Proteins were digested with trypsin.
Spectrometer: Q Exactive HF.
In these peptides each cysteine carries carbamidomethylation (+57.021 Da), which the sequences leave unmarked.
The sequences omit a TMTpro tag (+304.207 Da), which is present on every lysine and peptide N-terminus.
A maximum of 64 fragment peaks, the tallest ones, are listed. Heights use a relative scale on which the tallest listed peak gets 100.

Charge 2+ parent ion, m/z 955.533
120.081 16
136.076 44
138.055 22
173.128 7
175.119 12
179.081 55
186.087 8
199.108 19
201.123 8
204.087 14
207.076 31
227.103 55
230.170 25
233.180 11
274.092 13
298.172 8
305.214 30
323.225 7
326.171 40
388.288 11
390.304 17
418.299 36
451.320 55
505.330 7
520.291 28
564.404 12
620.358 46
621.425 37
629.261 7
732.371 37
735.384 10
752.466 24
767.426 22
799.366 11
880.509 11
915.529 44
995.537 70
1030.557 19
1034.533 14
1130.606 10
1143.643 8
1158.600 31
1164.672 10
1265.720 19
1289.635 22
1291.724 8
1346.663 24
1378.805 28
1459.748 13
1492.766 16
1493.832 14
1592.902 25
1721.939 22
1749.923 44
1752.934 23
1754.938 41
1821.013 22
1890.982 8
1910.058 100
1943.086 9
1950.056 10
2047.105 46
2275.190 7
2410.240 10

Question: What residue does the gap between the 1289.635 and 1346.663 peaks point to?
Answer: A difference of 57.028 is observed; it matches glycine (G), residue mass 57.021.

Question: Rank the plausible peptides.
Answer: ISDFLDYMGIK (almost certain, 99%)

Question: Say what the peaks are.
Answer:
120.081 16 imm F
136.076 44 imm Y
138.055 22 unknown
173.128 7 unknown
175.119 12 unknown
179.081 55 unknown
186.087 8 unknown
199.108 19 unknown
201.123 8 unknown
204.087 14 unknown
207.076 31 unknown
227.103 55 unknown
230.170 25 unknown
233.180 11 unknown
274.092 13 unknown
298.172 8 unknown
305.214 30 whole tag
323.225 7 unknown
326.171 40 unknown
388.288 11 unknown
390.304 17 a1
418.299 36 b1
451.320 55 y1
505.330 7 b2
520.291 28 unknown
564.404 12 y2
620.358 46 b3
621.425 37 y3
629.261 7 unknown
732.371 37 unknown
735.384 10 unknown
752.466 24 y4
767.426 22 b4
799.366 11 unknown
880.509 11 b5
915.529 44 y5
995.537 70 b6
1030.557 19 y6
1034.533 14 unknown
1130.606 10 a7
1143.643 8 y7
1158.600 31 b7
1164.672 10 unknown
1265.720 19 unknown
1289.635 22 b8
1291.724 8 unknown
1346.663 24 b9
1378.805 28 unknown
1459.748 13 b10
1492.766 16 y10
1493.832 14 unknown
1592.902 25 unknown
1721.939 22 unknown
1749.923 44 unknown
1752.934 23 unknown
1754.938 41 unknown
1821.013 22 unknown
1890.982 8 unknown
1910.058 100 parent
1943.086 9 unknown
1950.056 10 unknown
2047.105 46 unknown
2275.190 7 unknown
2410.240 10 unknown